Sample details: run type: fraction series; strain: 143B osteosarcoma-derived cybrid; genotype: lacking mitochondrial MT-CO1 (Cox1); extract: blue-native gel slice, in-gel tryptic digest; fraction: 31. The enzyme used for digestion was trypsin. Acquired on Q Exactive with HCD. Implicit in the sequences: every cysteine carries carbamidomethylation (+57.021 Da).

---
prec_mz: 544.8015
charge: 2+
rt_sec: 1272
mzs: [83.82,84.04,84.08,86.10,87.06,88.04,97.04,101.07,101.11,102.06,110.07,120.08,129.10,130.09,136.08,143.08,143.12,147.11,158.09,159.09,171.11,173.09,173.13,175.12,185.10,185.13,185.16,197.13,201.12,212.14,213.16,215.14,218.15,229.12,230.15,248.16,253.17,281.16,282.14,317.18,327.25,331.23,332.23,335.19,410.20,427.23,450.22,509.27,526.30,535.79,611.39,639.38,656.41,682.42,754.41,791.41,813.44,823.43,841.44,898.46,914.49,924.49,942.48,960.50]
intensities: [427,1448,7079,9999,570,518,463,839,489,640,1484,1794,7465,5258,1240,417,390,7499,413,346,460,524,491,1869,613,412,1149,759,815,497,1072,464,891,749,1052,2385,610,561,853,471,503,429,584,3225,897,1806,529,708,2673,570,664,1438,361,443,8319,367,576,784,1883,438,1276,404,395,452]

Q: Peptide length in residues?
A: It has 9 residues.

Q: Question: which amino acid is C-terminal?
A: Lysine [K].

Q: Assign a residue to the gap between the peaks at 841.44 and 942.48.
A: The spacing of 101.04 matches threonine (T), whose residue mass is 101.05.

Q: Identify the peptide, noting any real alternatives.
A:
1) (fo)-RLEVLDSTK (probable, 85%)

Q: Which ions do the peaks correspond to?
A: y1 (147.11), y2 (248.16), y3 (335.19), y4 (450.22), y7 (791.41), b1 (185.10), b3 (427.23), b4 (526.30), b5 (639.38), b6 (754.41), b7 (841.44), b8 (942.48), y1-H2O (129.10), y1-NH3 (130.09), y2-H2O (230.15), y3-H2O (317.18), b2-NH3 (281.16), b3-NH3 (410.20), b4-NH3 (509.27), b7-H2O (823.43), b8-H2O (924.49), a5 (611.39), a7 (813.44), a8 (914.49), p-H2O^2 (535.79), int. VL-CO (185.16), int. EV-CO (201.12), int. VL (213.16), int. EV (229.12), imm. E-H2O (84.04), imm. K-NH3 (84.08), imm. L/I (86.10), imm. D (88.04), imm. K (101.11), imm. E (102.06)

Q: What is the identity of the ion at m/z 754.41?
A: Peak at m/z 754.41, assigned b6: the first 6 residues (RLEVLD), charge 1+.

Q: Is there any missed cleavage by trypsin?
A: The peptide has 1, after R1.